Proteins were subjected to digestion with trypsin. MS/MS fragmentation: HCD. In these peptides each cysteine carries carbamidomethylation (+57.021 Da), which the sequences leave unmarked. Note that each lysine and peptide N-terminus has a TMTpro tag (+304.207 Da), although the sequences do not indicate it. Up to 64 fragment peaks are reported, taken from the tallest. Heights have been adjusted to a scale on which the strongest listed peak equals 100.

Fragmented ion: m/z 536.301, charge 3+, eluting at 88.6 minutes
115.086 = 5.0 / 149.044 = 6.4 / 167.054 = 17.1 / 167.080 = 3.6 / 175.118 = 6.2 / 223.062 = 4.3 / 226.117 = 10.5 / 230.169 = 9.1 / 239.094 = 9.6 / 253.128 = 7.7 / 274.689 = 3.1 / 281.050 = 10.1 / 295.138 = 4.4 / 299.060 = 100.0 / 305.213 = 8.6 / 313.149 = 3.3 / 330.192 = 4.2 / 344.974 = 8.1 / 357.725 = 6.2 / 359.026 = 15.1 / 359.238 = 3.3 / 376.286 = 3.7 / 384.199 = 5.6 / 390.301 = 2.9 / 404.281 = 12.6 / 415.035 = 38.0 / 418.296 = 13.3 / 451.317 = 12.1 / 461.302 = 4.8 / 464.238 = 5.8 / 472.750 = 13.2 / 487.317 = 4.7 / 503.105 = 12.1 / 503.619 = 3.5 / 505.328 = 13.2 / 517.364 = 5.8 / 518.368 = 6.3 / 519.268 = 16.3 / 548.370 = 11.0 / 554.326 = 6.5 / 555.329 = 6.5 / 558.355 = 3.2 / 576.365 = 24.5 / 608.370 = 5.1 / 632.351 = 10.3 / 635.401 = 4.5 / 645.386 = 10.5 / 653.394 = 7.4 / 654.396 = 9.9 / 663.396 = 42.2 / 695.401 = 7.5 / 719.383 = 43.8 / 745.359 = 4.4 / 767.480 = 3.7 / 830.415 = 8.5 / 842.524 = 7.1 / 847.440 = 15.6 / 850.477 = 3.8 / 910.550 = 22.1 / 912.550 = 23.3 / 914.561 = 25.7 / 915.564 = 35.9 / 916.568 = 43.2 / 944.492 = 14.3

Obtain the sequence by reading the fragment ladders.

The uncharged mass of the precursor at m/z 536.301 (3+) is 1605.881 Da.

y fragments, read from the C-terminus, starting with one water and one proton (19.018):
y1 175.118: +156.100 = R
y3 359.238: +184.120 = a mass that would fit A + L/I
y4 519.268: +160.030 = C(+57.02)
y5 632.351: +113.083 = L/I
y6 719.383: +87.032 = S
y7 847.440: +128.057 = Q
y8 944.492: +97.052 = P
The whole peptide (MH+) lies 662.40 above the last y ion, matching residues left unassigned

From a start of one proton (1.007), the b ions read from the N-terminal end:
b1 404.281: +403.274 = V with the terminal +304.21
b2 505.328: +101.047 = T
b3 576.365: +71.037 = A
b4 663.396: +87.031 = S

Sequence with mass gaps: VTASPQSLC[gap 184.120]R. L is written for L/I.

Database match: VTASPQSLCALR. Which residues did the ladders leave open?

AL weighs 184.121, for the gap of 184.120.
Calculated mass 1605.883 Da; observed 1605.881 Da.

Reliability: 0.99
Fragment annotation: y1 (175.118); y3 (359.238); y4 (519.268); y5 (632.351); y6 (719.383); y7 (847.440); y8 (944.492); y8++ (472.750); b1 (404.281); b2 (505.328); b3 (576.365); b4 (663.396); y7-NH3 (830.415); y8-NH3++ (464.238); b2-H2O (487.317); b3-H2O (558.355); b4-H2O (645.386); a1 (376.286); a3 (548.370); a4 (635.401); internal-SPQ-H2O (295.138); internal-SPQ (313.149); intact tag (305.213)